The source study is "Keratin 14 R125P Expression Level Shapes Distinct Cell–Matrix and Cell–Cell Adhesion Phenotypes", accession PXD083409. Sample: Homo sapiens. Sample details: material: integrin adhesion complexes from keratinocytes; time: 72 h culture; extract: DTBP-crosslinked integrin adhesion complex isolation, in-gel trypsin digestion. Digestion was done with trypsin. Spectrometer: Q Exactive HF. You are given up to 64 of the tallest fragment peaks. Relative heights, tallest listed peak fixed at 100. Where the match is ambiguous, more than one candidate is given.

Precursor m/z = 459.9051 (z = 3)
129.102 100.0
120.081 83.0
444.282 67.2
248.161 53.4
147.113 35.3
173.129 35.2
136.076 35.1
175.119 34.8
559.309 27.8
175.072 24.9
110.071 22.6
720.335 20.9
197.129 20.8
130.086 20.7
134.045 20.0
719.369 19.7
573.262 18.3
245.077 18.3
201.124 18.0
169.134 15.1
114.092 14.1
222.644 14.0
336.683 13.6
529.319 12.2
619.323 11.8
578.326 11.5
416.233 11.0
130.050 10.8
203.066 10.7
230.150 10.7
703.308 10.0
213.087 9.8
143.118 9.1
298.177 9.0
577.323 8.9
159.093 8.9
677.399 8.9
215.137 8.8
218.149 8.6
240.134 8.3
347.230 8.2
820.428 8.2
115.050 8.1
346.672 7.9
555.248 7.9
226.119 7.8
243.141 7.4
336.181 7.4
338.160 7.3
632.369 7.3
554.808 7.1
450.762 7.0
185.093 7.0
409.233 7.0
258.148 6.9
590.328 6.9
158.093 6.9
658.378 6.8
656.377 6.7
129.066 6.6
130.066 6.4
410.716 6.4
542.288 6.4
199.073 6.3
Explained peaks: 147.113: y1+ +K | 248.161: y2+ +T | 347.230: y3+ +V | 444.282: y4+ +P | 222.644: y4++ | 559.309: y5+ +D | 658.378: y6+ +V | 203.066: b2+ +DS | 573.262: b5+ +QKN | 720.335: b6+ +F | 129.102: y1-H2O+ | 130.086: y1-NH3+ | 230.150: y2-H2O+ | 542.288: y5-NH3+ | 555.248: b5-H2O+ | 703.308: b6-NH3+ | 175.072: a2+ | 298.177: PVT internal | 120.081: immonium F
Proposed sequence: DSQKNFVDPVTK (0.99)
Elemental formula: C60H96N16O21
Bond coverage: 8 of 11
Residues whose order the peaks leave open: D1-S2, Q3-N5